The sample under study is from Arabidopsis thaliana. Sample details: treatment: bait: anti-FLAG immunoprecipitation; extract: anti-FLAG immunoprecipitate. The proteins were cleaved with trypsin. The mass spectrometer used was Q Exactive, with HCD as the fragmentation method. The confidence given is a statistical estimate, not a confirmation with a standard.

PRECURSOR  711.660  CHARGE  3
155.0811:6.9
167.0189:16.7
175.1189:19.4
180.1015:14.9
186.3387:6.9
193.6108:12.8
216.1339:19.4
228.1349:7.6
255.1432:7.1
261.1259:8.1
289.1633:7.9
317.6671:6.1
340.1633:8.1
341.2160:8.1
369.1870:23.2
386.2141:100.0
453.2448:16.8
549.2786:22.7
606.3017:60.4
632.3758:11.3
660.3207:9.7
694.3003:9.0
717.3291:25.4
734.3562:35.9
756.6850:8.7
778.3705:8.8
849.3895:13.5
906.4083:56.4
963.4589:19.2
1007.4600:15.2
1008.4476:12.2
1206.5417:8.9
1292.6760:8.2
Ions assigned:
ion	m/z
y1 +R	175.1189
y3 +GG	289.1633
y4 +P	386.2141
y4^2	193.6108
y5 +Y	549.2786
y6 +G	606.3017
y7 +Q	734.3562
y8 +D	849.3895
y9 +G	906.4083
y10 +T	1007.4600
b2 +SK	216.1339
b7	778.3705
b9 +AN	963.4589
y4-NH3	369.1870
y7-NH3	717.3291
int. PG	155.0811
int. YP	261.1259
Proposed peptide: SKTAENFANYTGDQGYPGGR
Estimated probability: 99%
Modified residues: none
Molecular formula: C91H133N27O33
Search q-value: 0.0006
Observed mass: 2131.958 Da